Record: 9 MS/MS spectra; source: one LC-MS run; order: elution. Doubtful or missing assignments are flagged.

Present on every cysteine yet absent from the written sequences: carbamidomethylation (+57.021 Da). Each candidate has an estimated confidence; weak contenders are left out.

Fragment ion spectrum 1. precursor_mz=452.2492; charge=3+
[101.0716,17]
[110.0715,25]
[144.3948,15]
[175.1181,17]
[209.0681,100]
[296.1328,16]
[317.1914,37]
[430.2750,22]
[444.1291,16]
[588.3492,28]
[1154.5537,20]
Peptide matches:
1) ASHLQTQGTLAAR picked at isotope +1 90%
Monoisotopic mass: 1352.7161 Da | Precursor neutral mass: 1353.726 Da (M+1 peak)
Assignments:
[101.0716,17] imm Q
[110.0715,25] imm H
[144.3948,15] ?
[175.1181,17] y(1)
[209.0681,100] ?
[296.1328,16] b(3)
[317.1914,37] y(3)
[430.2750,22] y(4)
[444.1291,16] ?
[588.3492,28] y(6)
[1154.5537,20] ?

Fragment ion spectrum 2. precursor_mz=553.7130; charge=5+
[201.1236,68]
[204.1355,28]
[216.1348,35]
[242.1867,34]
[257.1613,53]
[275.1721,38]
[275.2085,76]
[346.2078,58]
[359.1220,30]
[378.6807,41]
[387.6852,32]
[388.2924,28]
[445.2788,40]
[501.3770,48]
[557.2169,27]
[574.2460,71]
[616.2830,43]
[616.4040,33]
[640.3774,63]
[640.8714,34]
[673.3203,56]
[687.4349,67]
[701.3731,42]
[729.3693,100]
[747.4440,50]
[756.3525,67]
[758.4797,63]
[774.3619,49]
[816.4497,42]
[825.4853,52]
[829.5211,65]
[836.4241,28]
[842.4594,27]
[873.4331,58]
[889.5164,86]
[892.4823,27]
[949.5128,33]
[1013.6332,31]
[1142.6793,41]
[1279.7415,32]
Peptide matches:
1) SKDDQVTVIGAGVTLHEALAAADLLKK picked at isotope +1 99%
Monoisotopic mass: 2762.5178 Da | Precursor neutral mass: 2763.529 Da (M+1 peak)
Assignments:
[201.1236,68] internal VT
[204.1355,28] ?
[216.1348,35] b(2)
[242.1867,34] internal LK
[257.1613,53] ?
[275.1721,38] ?
[275.2085,76] y(2)
[346.2078,58] ?
[359.1220,30] internal DDQ
[378.6807,41] b(7)-H2O^2
[387.6852,32] b(7)^2
[388.2924,28] y(3)
[445.2788,40] ?
[501.3770,48] y(4)
[557.2169,27] b(5)-NH3
[574.2460,71] b(5)
[616.2830,43] ?
[616.4040,33] y(5)
[640.3774,63] y(12)^2
[640.8714,34] ?
[673.3203,56] b(6)
[687.4349,67] y(6)
[701.3731,42] ?
[729.3693,100] ?
[747.4440,50] y(14)^2
[756.3525,67] b(7)-H2O
[758.4797,63] y(7)
[774.3619,49] b(7)
[816.4497,42] ?
[825.4853,52] y(16)^2
[829.5211,65] y(8)
[836.4241,28] ?
[842.4594,27] ?
[873.4331,58] b(8)
[889.5164,86] y(18)^2
[892.4823,27] ?
[949.5128,33] ?
[1013.6332,31] y(10)
[1142.6793,41] y(11)
[1279.7415,32] y(12)

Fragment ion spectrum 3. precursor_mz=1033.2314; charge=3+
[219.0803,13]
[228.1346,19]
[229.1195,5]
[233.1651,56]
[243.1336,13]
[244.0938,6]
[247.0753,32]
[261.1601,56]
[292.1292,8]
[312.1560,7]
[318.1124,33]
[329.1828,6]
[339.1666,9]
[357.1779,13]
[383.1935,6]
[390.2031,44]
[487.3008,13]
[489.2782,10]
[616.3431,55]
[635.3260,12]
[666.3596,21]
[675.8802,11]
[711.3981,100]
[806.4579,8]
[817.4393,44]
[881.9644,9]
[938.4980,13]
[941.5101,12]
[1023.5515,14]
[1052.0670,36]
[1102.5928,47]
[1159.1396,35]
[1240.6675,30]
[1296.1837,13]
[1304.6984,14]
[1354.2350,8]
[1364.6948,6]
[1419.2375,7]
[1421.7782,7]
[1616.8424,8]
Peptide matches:
1) FLEVQYLTGGLIEPDAPGRVPLDEALQR picked at isotope +1 99%
Monoisotopic mass: 3095.6291 Da | Precursor neutral mass: 3096.672 Da (M+1 peak)
Assignments:
[219.0803,13] ?
[228.1346,19] internal VQ
[229.1195,5] internal EV
[233.1651,56] a(2)
[243.1336,13] internal LE
[244.0938,6] ?
[247.0753,32] ?
[261.1601,56] b(2)
[292.1292,8] internal QY
[312.1560,7] ?
[318.1124,33] ?
[329.1828,6] internal LTGG
[339.1666,9] internal EVQ-H2O
[357.1779,13] internal EVQ
[383.1935,6] ?
[390.2031,44] b(3)
[487.3008,13] y(4)
[489.2782,10] b(4)
[616.3431,55] y(5)
[635.3260,12] ?
[666.3596,21] ?
[675.8802,11] y(12)^2
[711.3981,100] y(13)^2
[806.4579,8] ?
[817.4393,44] y(15)^2
[881.9644,9] y(16)^2
[938.4980,13] y(17)^2
[941.5101,12] y(8)
[1023.5515,14] y(19)^2
[1052.0670,36] y(20)^2
[1102.5928,47] y(21)^2
[1159.1396,35] y(22)^2
[1240.6675,30] y(23)^2
[1296.1837,13] y(24)-NH3^2
[1304.6984,14] y(24)^2
[1354.2350,8] y(25)^2
[1364.6948,6] ?
[1419.2375,7] ?
[1421.7782,7] y(13)
[1616.8424,8] y(15)-NH3

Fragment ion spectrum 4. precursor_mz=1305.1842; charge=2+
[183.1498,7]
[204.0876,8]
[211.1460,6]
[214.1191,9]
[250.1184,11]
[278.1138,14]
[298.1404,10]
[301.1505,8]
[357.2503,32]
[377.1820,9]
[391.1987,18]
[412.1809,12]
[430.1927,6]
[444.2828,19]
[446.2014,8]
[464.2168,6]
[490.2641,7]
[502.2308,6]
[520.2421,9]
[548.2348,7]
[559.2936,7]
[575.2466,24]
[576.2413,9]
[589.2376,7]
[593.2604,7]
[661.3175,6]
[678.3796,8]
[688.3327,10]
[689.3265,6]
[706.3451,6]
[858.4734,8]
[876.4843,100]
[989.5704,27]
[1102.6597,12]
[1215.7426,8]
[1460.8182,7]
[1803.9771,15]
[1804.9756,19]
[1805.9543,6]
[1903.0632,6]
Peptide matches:
1) ESVNYLVSQQNMLLLPTSFSPLK picked at isotope +1 95%
Monoisotopic mass: 2607.3618 Da | Precursor neutral mass: 2608.354 Da (M+1 peak)
Assignments:
[183.1498,7] internal LP-CO
[204.0876,8] ?
[211.1460,6] internal LP
[214.1191,9] internal VN
[250.1184,11] internal NY-CO
[278.1138,14] internal NY
[298.1404,10] b(3)-H2O
[301.1505,8] internal SVN
[357.2503,32] y(3)
[377.1820,9] internal VNY
[391.1987,18] internal NYL
[412.1809,12] b(4)-H2O
[430.1927,6] b(4)
[444.2828,19] y(4)
[446.2014,8] ?
[464.2168,6] internal SVNY
[490.2641,7] internal VNYL
[502.2308,6] ?
[520.2421,9] internal PTSFS
[548.2348,7] ?
[559.2936,7] ?
[575.2466,24] b(5)-H2O
[576.2413,9] b(5)-NH3
[589.2376,7] ?
[593.2604,7] b(5)
[661.3175,6] ?
[678.3796,8] y(6)
[688.3327,10] b(6)-H2O
[689.3265,6] b(6)-NH3
[706.3451,6] b(6)
[858.4734,8] y(8)-H2O
[876.4843,100] y(8)
[989.5704,27] y(9)
[1102.6597,12] y(10)
[1215.7426,8] y(11)
[1460.8182,7] y(13)
[1803.9771,15] y(16)
[1804.9756,19] y(16) 13C
[1805.9543,6] ?
[1903.0632,6] y(17)

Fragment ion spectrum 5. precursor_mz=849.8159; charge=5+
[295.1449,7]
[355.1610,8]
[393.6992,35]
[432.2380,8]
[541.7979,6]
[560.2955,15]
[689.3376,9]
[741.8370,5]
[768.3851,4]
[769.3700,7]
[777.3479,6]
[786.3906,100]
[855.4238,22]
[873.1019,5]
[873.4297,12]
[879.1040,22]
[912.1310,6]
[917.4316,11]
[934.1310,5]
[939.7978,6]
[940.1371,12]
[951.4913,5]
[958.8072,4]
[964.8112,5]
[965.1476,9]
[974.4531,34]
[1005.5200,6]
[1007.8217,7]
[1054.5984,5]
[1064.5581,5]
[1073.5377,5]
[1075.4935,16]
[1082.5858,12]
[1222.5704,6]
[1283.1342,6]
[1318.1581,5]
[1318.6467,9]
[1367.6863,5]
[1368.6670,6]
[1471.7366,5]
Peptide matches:
1) EKERPEISLPSDFEHTIHVGFDAVTGEFTGMPEQWAR picked at isotope +2 90%
Monoisotopic mass: 4242.0117 Da | Precursor neutral mass: 4244.043 Da (M+2 peak)
Assignments:
[295.1449,7] ?
[355.1610,8] internal PEQ
[393.6992,35] y(6)^2
[432.2380,8] y(3)
[541.7979,6] b(9)^2
[560.2955,15] y(4)
[689.3376,9] y(5)
[741.8370,5] ?
[768.3851,4] y(6)-H2O
[769.3700,7] ?
[777.3479,6] ?
[786.3906,100] y(6)
[855.4238,22] b(22)^3
[873.1019,5] ?
[873.4297,12] ?
[879.1040,22] b(23)^3
[912.1310,6] b(24)^3
[917.4316,11] y(7)
[934.1310,5] ?
[939.7978,6] ?
[940.1371,12] ?
[951.4913,5] b(8)-H2O
[958.8072,4] ?
[964.8112,5] b(26)^3
[965.1476,9] b(26)^3 13C
[974.4531,34] y(8)
[1005.5200,6] ?
[1007.8217,7] b(27)^3
[1054.5984,5] a(9)
[1064.5581,5] ?
[1073.5377,5] b(18)^2
[1075.4935,16] y(9)
[1082.5858,12] b(9)
[1222.5704,6] y(10)
[1283.1342,6] ?
[1318.1581,5] b(23)^2
[1318.6467,9] ?
[1367.6863,5] b(24)^2
[1368.6670,6] ?
[1471.7366,5] ?

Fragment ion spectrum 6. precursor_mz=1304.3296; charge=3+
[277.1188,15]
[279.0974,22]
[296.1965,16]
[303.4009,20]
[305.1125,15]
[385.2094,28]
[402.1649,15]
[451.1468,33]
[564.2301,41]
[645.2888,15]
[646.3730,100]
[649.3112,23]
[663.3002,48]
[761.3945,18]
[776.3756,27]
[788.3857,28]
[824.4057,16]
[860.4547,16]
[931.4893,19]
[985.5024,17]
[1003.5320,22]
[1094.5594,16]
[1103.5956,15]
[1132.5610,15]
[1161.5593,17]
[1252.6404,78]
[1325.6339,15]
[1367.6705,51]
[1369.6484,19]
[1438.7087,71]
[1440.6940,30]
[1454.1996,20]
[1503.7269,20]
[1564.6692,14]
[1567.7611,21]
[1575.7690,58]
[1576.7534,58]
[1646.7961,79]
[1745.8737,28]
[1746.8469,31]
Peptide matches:
1) VLGDYDIKVEQAEFSELN(+0.98)LVAHADGTYAVDMQVLR picked at isotope +1 75%
2) VLGDYDIKVEQ(+0.98)AEFSELNLVAHADGTYAVDMQVLR picked at isotope +1 10%
Precursor neutral mass: 3909.967 Da (M+1 peak)
Assignments for the first candidate:
[277.1188,15] internal EF
[279.0974,22] internal DY
[296.1965,16] ?
[303.4009,20] ?
[305.1125,15] ?
[385.2094,28] b(4)
[402.1649,15] ?
[451.1468,33] internal GDYD
[564.2301,41] ?
[645.2888,15] b(6)-H2O
[646.3730,100] y(5)
[649.3112,23] ?
[663.3002,48] b(6)
[761.3945,18] y(6)
[776.3756,27] b(7)
[788.3857,28] y(14)^2
[824.4057,16] ?
[860.4547,16] y(7)
[931.4893,19] y(8)
[985.5024,17] ?
[1003.5320,22] b(9)
[1094.5594,16] y(9)
[1103.5956,15] ?
[1132.5610,15] b(20)^2
[1161.5593,17] ?
[1252.6404,78] y(11)
[1325.6339,15] y(24)^2
[1367.6705,51] y(12)
[1369.6484,19] ?
[1438.7087,71] y(13)
[1440.6940,30] ?
[1454.1996,20] y(26)^2
[1503.7269,20] y(27)^2
[1564.6692,14] ?
[1567.7611,21] y(28)^2
[1575.7690,58] y(14)
[1576.7534,58] ?
[1646.7961,79] y(15)
[1745.8737,28] y(16)
[1746.8469,31] ?

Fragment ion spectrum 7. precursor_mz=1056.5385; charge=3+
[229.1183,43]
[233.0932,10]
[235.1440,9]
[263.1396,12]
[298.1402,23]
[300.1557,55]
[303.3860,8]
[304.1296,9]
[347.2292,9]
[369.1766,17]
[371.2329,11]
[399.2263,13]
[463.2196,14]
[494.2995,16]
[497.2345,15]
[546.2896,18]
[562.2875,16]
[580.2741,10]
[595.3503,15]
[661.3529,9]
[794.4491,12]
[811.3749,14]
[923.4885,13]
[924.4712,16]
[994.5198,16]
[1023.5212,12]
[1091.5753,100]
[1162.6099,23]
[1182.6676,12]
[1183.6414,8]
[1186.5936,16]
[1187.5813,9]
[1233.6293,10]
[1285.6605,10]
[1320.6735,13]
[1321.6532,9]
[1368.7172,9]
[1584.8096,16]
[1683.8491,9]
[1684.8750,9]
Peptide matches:
1) VEAVYVLGTHLWTDVYSAAPAEAQTFSLK picked at isotope +1 99%
Monoisotopic mass: 3165.6023 Da | Precursor neutral mass: 3166.594 Da (M+1 peak)
Assignments:
[229.1183,43] b(2)
[233.0932,10] ?
[235.1440,9] internal VY-CO
[263.1396,12] internal VY
[298.1402,23] internal PAE
[300.1557,55] b(3)
[303.3860,8] ?
[304.1296,9] ?
[347.2292,9] y(3)
[369.1766,17] internal APAE
[371.2329,11] ?
[399.2263,13] b(4)
[463.2196,14] internal EAVY
[494.2995,16] y(4)
[497.2345,15] internal PAEAQ
[546.2896,18] y(10)^2
[562.2875,16] b(5)
[580.2741,10] ?
[595.3503,15] y(5)
[661.3529,9] b(6)
[794.4491,12] y(7)
[811.3749,14] ?
[923.4885,13] y(8)
[924.4712,16] ?
[994.5198,16] y(9)
[1023.5212,12] ?
[1091.5753,100] y(10)
[1162.6099,23] y(11)
[1182.6676,12] b(11)
[1183.6414,8] ?
[1186.5936,16] ?
[1187.5813,9] ?
[1233.6293,10] y(12)
[1285.6605,10] ?
[1320.6735,13] y(13)
[1321.6532,9] ?
[1368.7172,9] b(12)
[1584.8096,16] b(14)
[1683.8491,9] b(15)
[1684.8750,9] ?

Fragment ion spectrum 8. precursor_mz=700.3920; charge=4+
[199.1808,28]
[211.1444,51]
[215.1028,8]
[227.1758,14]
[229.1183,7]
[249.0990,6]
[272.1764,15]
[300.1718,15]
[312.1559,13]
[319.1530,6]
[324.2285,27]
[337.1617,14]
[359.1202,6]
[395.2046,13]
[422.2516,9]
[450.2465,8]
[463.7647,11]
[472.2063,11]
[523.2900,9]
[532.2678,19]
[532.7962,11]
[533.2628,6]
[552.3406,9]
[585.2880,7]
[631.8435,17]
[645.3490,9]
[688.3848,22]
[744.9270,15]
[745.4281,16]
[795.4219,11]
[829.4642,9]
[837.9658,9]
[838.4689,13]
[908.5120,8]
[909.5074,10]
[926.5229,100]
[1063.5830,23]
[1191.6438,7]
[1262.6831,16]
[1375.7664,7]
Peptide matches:
1) DVPIIIDADGLWLIAQHPALIHGYR picked at isotope +2 99%
Monoisotopic mass: 2795.5123 Da | Precursor neutral mass: 2797.539 Da (M+2 peak)
Assignments:
[199.1808,28] internal II-CO
[211.1444,51] internal PI
[215.1028,8] b(2)
[227.1758,14] internal II
[229.1183,7] internal ID
[249.0990,6] ?
[272.1764,15] internal LW-CO
[300.1718,15] internal LW
[312.1559,13] b(3)
[319.1530,6] ?
[324.2285,27] internal PII
[337.1617,14] internal AQH
[359.1202,6] internal DADG
[395.2046,13] y(3)
[422.2516,9] ?
[450.2465,8] internal IAQH
[463.7647,11] y(8)^2
[472.2063,11] ?
[523.2900,9] ?
[532.2678,19] y(4)
[532.7962,11] ?
[533.2628,6] ?
[552.3406,9] internal PIIID
[585.2880,7] ?
[631.8435,17] y(11)^2
[645.3490,9] y(5)
[688.3848,22] y(12)^2
[744.9270,15] y(13)^2
[745.4281,16] y(13)^2 13C
[795.4219,11] ?
[829.4642,9] y(7)
[837.9658,9] y(14)^2
[838.4689,13] y(14)^2 13C
[908.5120,8] ?
[909.5074,10] ?
[926.5229,100] y(8)
[1063.5830,23] y(9)
[1191.6438,7] y(10)
[1262.6831,16] y(11)
[1375.7664,7] y(12)

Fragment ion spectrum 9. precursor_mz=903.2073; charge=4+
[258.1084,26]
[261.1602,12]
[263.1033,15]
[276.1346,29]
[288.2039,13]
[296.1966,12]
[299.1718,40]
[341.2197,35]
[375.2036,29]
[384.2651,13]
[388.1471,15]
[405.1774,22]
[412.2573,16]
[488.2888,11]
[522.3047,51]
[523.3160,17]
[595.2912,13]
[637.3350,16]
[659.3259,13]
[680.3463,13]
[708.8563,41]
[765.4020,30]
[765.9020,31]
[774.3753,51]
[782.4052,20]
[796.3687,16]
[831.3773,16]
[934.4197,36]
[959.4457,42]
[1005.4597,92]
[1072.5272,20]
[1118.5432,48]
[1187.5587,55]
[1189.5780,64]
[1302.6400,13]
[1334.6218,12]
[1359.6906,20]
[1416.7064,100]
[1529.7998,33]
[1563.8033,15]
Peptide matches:
1) KLDTNSDGQLDFQEFLNLIGGLAIACHDSFLR picked at isotope +2 90%
2) KLDTNSDGQLDFQEFLN(+0.98)LIGGLAIACHDSFLR picked at isotope +1 10%
Monoisotopic mass: 3606.7777 Da | Precursor neutral mass: 3608.800 Da (M+2 peak)
Assignments for the first candidate:
[258.1084,26] internal QE
[261.1602,12] internal FL
[263.1033,15] internal DF
[276.1346,29] internal FQ
[288.2039,13] y(2)
[296.1966,12] ?
[299.1718,40] internal GQL
[341.2197,35] internal LNL
[375.2036,29] internal FLN
[384.2651,13] ?
[388.1471,15] internal SDGQ
[405.1774,22] internal FQE
[412.2573,16] ?
[488.2888,11] internal FLNL
[522.3047,51] y(4)
[523.3160,17] ?
[595.2912,13] y(10)^2
[637.3350,16] y(5)
[659.3259,13] ?
[680.3463,13] y(12)^2
[708.8563,41] y(13)^2
[765.4020,30] y(14)^2
[765.9020,31] y(14)^2 13C
[774.3753,51] b(7)
[782.4052,20] ?
[796.3687,16] b(14)^2
[831.3773,16] b(8)
[934.4197,36] y(7)
[959.4457,42] b(9)
[1005.4597,92] y(8)
[1072.5272,20] b(10)
[1118.5432,48] y(9)
[1187.5587,55] b(11)
[1189.5780,64] y(10)
[1302.6400,13] ?
[1334.6218,12] b(12)
[1359.6906,20] y(12)
[1416.7064,100] y(13)
[1529.7998,33] y(14)
[1563.8033,15] ?

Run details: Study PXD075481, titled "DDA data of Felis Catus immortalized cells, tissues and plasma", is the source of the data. Taxonomy: Felis catus. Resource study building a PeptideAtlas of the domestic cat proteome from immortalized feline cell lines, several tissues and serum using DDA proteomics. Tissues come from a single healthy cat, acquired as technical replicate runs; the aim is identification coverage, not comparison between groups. Conditions of this sample: material: brain tissue; health: healthy. Proteins were digested with trypsin. Recorded with HCD fragmentation (instrument: Q Exactive HF).